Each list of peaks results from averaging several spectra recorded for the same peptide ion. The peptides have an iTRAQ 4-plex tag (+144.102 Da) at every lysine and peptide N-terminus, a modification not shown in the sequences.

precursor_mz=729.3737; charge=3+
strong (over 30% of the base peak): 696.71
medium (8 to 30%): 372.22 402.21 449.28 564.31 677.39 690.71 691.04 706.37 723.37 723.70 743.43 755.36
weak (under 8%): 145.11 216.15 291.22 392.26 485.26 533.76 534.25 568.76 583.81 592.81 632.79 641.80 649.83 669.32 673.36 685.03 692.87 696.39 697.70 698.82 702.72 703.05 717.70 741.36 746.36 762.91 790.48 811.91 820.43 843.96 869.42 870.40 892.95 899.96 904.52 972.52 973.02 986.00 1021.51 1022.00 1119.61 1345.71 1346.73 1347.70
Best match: AADKS(ph)PESQNLIDGTK
Confidence in the match: very high
Modified residues: phosphorylation on S5
Share of listed intensity explained: 82%
Bonds covered: 11 of 15
Source protein: Zinc finger protein 532 (Znf532, Q6NXK2)
Position in protein: 309-324
Protein's organism: Mus musculus
Peak identities: 291.22 is y1 +K, 392.26 is y2 +T, 449.28 is y3 +G, 564.31 is y4 +D, 677.39 is y5 +I, 790.48 is y6 +L, 904.52 is y7 +N, 1119.61 is y9 +SQ, 1345.71 is y11 +PE, 673.36 is y11^2+, 892.95 is y13^2+ +KS(ph), 216.15 is b1 +A, 402.21 is b3 +AD, 534.25 is b7^2+, 641.80 is b9^2+ +SQ, 698.82 is b10^2+ +N, 755.36 is b11^2+ +L, 811.91 is b12^2+ +I, 869.42 is b13^2+ +D, 843.96 is y13-98^2+, 743.43 is b5-98, 372.22 is b5-98^2+, 485.26 is b7-98^2+, 568.76 is b8-18^2+, 592.81 is b9-98^2+, 632.79 is b9-18^2+, 649.83 is b10-98^2+, 706.37 is b11-98^2+, 746.36 is b11-18^2+, 762.91 is b12-98^2+, 820.43 is b13-98^2+, 696.71 is parent-98^3+, 723.37 is parent-18^3+, 723.70 is parent-17^3+, 669.32 is int(PESQNL), 145.11 is tag ion, 1346.73 is y11 13C

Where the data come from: The biological source of the sample is Mus musculus. Fragment ions were generated by HCD.